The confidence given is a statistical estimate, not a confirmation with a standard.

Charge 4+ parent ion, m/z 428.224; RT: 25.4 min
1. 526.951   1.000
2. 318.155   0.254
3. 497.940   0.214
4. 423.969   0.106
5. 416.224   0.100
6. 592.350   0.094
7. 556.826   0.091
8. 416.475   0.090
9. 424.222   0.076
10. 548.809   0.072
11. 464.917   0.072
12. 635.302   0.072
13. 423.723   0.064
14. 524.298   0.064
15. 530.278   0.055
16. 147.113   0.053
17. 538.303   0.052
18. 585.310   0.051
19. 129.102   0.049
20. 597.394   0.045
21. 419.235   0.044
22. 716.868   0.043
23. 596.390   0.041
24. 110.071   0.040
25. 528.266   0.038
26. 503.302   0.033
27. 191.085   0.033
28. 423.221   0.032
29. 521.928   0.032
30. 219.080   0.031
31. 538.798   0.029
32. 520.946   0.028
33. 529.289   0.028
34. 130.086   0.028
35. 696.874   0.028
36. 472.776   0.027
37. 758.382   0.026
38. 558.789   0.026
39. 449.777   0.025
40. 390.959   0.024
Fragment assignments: 147.113 [y1+ +K]; 423.221 [y3+ +FE]; 635.302 [y5+ +PD]; 318.155 [y5++]; 696.874 [y11++]; 464.917 [y11+++]; 497.940 [y12+++ +V]; 526.951 [y13+++ +S]; 219.080 [b2+ +MS]; 521.928 [b13+++]; 129.102 [y1-H2O+]; 130.086 [y1-NH3+]; 529.289 [b9-H2O++]; 191.085 [a2+]; 423.723 [p-H2O++++]; 423.969 [p-NH3++++]; 110.071 [imm(H)]; 424.222 [p-NH3++++ iso1]
Best match: MSVHRIITHPDFEK (99%)
PTMs: none; Molecular formula: C76H120N22O21S; Calculated monoisotopic mass: 1708.8719 Da; Explained intensity: 67%; Bonds covered: 6 of 13; Precursor neutral mass: 1708.867 Da; Order not fixed by the main ion series: H4-H9, P10-D11, F12-E13

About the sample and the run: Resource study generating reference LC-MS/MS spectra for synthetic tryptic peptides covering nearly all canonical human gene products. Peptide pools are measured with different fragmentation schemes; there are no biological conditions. Precursor fragmentation: HCD. These are synthetic peptides, not a digest.